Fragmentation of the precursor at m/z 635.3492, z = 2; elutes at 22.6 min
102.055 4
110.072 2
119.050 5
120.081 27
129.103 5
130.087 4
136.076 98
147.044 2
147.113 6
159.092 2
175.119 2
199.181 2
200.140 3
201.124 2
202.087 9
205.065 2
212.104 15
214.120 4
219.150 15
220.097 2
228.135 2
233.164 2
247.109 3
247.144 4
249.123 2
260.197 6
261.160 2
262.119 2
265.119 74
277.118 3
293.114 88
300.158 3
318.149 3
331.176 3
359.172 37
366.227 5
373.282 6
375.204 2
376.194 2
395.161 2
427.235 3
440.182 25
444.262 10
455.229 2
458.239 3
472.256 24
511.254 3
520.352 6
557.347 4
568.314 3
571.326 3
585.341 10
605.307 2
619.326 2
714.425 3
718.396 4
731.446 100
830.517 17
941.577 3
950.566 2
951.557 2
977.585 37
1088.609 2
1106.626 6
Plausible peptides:
  YEFVPNFILK (prob. 0.99)
PTMs: none
Formula: C64H92N12O15
Monoisotopic mass: 1268.6805 Da
Bonds covered: 8 of 9
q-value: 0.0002
From protein: Uncharacterized protein (PF3D7_0625700, C6KT93)
Residues: 52-61
Species: Plasmodium falciparum
Residues whose order the peaks leave open: P5-N6
Fragment annotation:
102.055 4 E immonium
110.072 2 n/a
119.050 5 n/a
120.081 27 F immonium
129.103 5 y1-H2O
130.087 4 y1-NH3
136.076 98 Y immonium
147.044 2 n/a
147.113 6 y1
159.092 2 n/a
175.119 2 n/a
199.181 2 n/a
200.140 3 n/a
201.124 2 n/a
202.087 9 n/a
205.065 2 n/a
212.104 15 PN internal
214.120 4 n/a
219.150 15 FV-CO internal
220.097 2 n/a
228.135 2 n/a
233.164 2 FI-CO internal
247.109 3 n/a
247.144 4 FV internal
249.123 2 EF-CO internal
260.197 6 y2
261.160 2 FI internal
262.119 2 NF internal
265.119 74 a2
277.118 3 EF internal
293.114 88 b2
300.158 3 n/a
318.149 3 n/a
331.176 3 n/a
359.172 37 PNF internal
366.227 5 y6++
373.282 6 y3
375.204 2 NFI internal
376.194 2 n/a
395.161 2 n/a
427.235 3 n/a
440.182 25 b3
444.262 10 n/a
455.229 2 n/a
458.239 3 FVPN internal
472.256 24 PNFI internal
511.254 3 n/a
520.352 6 y4
557.347 4 n/a
568.314 3 n/a
571.326 3 n/a
585.341 10 PNFIL internal
605.307 2 n/a
619.326 2 n/a
714.425 3 y6-NH3
718.396 4 n/a
731.446 100 y6
830.517 17 y7
941.577 3 n/a
950.566 2 n/a
951.557 2 n/a
977.585 37 y8
1088.609 2 y9-H2O
1106.626 6 y9

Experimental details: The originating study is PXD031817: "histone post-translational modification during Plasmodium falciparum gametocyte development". The sample material stems from Plasmodium falciparum 3D7. Sample conditions: strain: 3D7; material: gametocytes; extract: acid-extracted histones, in-gel digest. Protease: trypsin. Instrument | Q Exactive Plus.